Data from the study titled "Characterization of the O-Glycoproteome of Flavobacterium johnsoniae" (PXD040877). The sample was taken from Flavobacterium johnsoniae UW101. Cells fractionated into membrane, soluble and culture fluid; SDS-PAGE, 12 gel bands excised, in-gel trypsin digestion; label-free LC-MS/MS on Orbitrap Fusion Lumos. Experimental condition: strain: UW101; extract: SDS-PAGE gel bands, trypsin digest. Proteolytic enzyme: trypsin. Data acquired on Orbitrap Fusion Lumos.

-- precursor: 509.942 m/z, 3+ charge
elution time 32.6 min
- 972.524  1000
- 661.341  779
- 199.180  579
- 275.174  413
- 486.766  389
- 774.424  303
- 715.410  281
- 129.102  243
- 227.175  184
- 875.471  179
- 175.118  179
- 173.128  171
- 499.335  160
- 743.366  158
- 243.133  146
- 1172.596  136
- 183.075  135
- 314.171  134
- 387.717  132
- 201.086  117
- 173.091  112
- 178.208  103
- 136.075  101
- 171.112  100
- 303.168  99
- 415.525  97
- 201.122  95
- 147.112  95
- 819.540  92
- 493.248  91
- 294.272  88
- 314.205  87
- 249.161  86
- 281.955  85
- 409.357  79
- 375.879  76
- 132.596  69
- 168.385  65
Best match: ILEAEPTIGYIH[Oxidation]R
Est. probability: 70%
Not ruled out: other (30%)
Observed mass: 1526.804 Da
Interpreted peaks: immonium Y 136.08; internal IG 171.11; internal EA-CO 173.09; y1 175.12; internal EA-H2O 183.08; a2 199.18; internal EA 201.09; b2 227.18; internal LE 243.13; internal LEA 314.17; y6++ 387.72; y8++ 486.77; y5 661.34; y6 774.42; y7 875.47; y8 972.52; y10 1172.60